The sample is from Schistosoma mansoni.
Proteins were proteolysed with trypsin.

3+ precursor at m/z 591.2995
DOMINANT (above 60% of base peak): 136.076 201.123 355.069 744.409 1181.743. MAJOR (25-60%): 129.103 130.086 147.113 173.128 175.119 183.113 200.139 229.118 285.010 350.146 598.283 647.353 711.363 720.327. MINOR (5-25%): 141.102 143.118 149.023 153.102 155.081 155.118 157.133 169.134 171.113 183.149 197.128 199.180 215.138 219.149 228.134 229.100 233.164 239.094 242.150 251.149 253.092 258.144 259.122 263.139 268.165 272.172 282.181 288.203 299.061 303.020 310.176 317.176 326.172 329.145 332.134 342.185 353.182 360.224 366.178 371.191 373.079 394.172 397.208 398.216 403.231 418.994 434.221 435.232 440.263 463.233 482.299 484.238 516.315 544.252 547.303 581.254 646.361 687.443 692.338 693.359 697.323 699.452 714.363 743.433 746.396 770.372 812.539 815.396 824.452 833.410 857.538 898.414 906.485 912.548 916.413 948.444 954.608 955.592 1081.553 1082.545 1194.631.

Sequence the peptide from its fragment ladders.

Neutral precursor mass: 1770.877 Da, from m/z 591.2995 at charge 3+.

Stepping through the y ions from the C-terminus, beginning from water plus a proton (19.018):
y1 147.113: +128.095 = K
y2 310.176: +163.063 = Y
y3 397.208: +87.032 = S
y4 484.238: +87.030 = S
y5 598.283: +114.045 = N
y6 711.363: +113.080 = L/I
y7 824.452: +113.089 = L/I
y9 1081.553: +257.101 = a gap that may be A + W, or C(+57.02) + P, or E + Q (this step gives no order)
y10 1194.631: +113.078 = L/I
Delta (MH+ - last y): 577.25 = a gap (residues unknown)

Start at 1.007 (a proton) and follow the b series from the N-terminus:
b2 229.118: +228.111 = a gap that may be D + L/I, or E + V, or M + P (this step gives no order)
b3 326.172: +97.054 = P
b 948.444: +622.272 = a gap (residues unknown)

Between the cleavages of b 326.172 and y 1194.631, by the precursor mass: 252.09 = a gap that may be D + H (this step gives no order)

These singly charged ions give only part of the sequence: <gap 228.111>P<gap 252.09>L<gap 257.101>LLNSSYK. I and L are not distinguished.

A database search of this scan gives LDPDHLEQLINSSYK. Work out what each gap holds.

Gap 228.111 -> LD (228.111)
Gap 252.09 -> DH (252.086)
Gap 257.101 -> EQ (257.101)
The whole peptide comes to 1770.879 Da, against 1770.877 measured.

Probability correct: 99%
Annotated peaks:
- 129.103: y1-H2O
- 130.086: y1-NH3
- 136.076: imm. Y
- 147.113: y1
- 201.123: a2
- 229.118: b2
- 310.176: y2
- 326.172: b3
- 350.146: internal PDH
- 353.182: internal LEQ-H2O
- 366.178: internal DHL
- 371.191: internal LEQ
- 397.208: y3
- 463.233: internal PDHL
- 484.238: y4
- 581.254: y5-NH3
- 598.283: y5
- 693.359: y6-H2O
- 711.363: y6
- 720.327: internal PDHLEQ
- 824.452: y7
- 948.444: b8
- 1081.553: y9
- 1194.631: y10